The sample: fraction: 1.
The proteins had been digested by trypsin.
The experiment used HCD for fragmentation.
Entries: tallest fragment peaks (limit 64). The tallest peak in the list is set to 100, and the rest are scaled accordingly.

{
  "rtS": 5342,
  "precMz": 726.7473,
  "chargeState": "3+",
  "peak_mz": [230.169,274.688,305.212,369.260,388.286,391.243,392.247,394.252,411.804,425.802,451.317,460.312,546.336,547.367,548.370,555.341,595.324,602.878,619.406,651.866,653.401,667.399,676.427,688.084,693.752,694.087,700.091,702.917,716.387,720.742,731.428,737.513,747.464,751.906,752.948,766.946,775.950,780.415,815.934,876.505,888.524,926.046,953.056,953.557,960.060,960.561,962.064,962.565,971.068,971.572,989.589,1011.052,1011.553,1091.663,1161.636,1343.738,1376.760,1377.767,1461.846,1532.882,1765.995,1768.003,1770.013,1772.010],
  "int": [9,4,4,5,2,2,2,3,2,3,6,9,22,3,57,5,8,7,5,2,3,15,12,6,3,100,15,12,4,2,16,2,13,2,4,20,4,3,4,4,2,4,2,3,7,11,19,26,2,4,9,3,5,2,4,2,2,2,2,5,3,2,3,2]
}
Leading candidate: [TMTpro]-K[TMTpro]LS[Phospho]GDLEAGAPK[TMTpro] - confident, 99%
Modifications: a TMTpro tag on the N-terminus, a TMTpro tag on K1, phosphorylation on S3 and a TMTpro tag on K12
Chemical formula: C75[13C]21H164N17[15N]6O30P
Calculated monoisotopic mass: 2177.2279 Da
Error: -3.6 ppm
Explained intensity: 69%
Bond coverage: 10 of 11
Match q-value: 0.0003
Precursor neutral mass: 2177.220 Da
Ion assignments: 694.087 is p-H3PO4+++, 548.370 is y2+, 546.336 is b5-H3PO4++, 766.946 is b10-H3PO4++, 731.428 is b9-H3PO4++, 667.399 is b7-H3PO4++, 747.464 is y5+, 702.917 is b8-H3PO4++, 676.427 is y4+, 460.312 is b3-H3PO4++, 989.589 is y7+, 595.324 is b5++, 602.878 is b6-H3PO4++, 451.317 is y1+, 1532.882 is b10-H3PO4+, 619.406 is y3+, 369.260 is b1++, 716.387 is b7++, 876.505 is y6+, 274.688 is y2++, 305.212 is whole tag, 815.934 is b10++, 971.572 is y7-H2O+, 1161.636 is y9+, 780.415 is b9++, 425.802 is b2++, 651.866 is b6++, 1343.738 is y11-H3PO4+, 737.513 is b1+, 1091.663 is b5-H3PO4+, 751.906 is b8++, 1461.846 is b9-H3PO4+, 720.742 is p-H2O+++